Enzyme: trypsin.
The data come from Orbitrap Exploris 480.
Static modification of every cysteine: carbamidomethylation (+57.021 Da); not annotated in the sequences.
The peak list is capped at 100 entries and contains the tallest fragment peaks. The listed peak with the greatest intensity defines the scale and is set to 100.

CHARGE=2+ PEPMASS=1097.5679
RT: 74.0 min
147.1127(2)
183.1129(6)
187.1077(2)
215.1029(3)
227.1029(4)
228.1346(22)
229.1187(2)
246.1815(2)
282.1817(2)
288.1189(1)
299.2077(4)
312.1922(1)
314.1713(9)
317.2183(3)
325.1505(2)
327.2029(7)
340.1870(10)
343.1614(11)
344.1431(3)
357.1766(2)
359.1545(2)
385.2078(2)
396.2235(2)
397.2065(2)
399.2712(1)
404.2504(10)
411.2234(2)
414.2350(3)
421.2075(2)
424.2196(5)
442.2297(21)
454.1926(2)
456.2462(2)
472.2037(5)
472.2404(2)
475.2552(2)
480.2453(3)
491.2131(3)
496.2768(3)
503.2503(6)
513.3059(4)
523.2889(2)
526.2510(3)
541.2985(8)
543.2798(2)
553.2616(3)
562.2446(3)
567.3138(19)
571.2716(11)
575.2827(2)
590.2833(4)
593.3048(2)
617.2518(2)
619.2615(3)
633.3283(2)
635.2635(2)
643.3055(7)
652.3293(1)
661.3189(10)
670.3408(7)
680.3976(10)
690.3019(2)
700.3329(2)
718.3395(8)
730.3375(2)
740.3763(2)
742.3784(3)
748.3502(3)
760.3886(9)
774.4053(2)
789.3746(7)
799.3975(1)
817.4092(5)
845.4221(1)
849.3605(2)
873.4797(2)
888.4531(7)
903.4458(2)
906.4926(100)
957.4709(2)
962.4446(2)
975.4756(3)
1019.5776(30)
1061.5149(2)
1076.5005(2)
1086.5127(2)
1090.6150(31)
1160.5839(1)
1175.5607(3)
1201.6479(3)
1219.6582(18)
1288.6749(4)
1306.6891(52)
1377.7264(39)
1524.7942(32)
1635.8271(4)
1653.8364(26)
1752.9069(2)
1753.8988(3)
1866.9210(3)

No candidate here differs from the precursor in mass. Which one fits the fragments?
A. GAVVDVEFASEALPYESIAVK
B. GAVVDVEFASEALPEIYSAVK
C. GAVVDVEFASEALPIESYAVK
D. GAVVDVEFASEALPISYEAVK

Candidate B.

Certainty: near certain, 99%
Peak annotations:
906.4926	y8
1306.6891	y12
1377.7264	y13
1524.7942	y14
1090.6150	y10
1019.5776	y9
1653.8364	y15
228.1346	b3
442.2297	b5
567.3138	y5
1219.6582	y11
404.2504	y4
680.3976	y6
661.3189	int. PEIYSA
340.1870	int. LPE
314.1713	int. VVD
541.2985	b6
670.3408	b7
327.2029	b4
888.4531	b9
503.2503	int. PEIY
424.2196	b5-H2O
817.4092	b8
299.2077	y3-H2O
1635.8271	y15-H2O
227.1029	int. PE
590.2833	int. PEIYS
513.3059	a6
1288.6749	y12-H2O
344.1431	int. DVE
1175.5607	b12
414.2350	a5
1753.8988	y16 13C
215.1029	int. VD
975.4756	b10
491.2131	int. DVEF
1201.6479	y11-H2O
317.2183	y3
282.1817	int. ALP
411.2234	int. EALP
1086.5127	b11-H2O
1752.9069	y16
246.1815	y2
147.1127	y1
229.1187	int. VE
957.4709	b10-H2O
385.2078	int. AVVD
421.2075	int. YSAV
187.1077	int. VD-CO
523.2889	b6-H2O
359.1545	int. ASEA
652.3293	b7-H2O
288.1189	int. ASE
799.3975	b8-H2O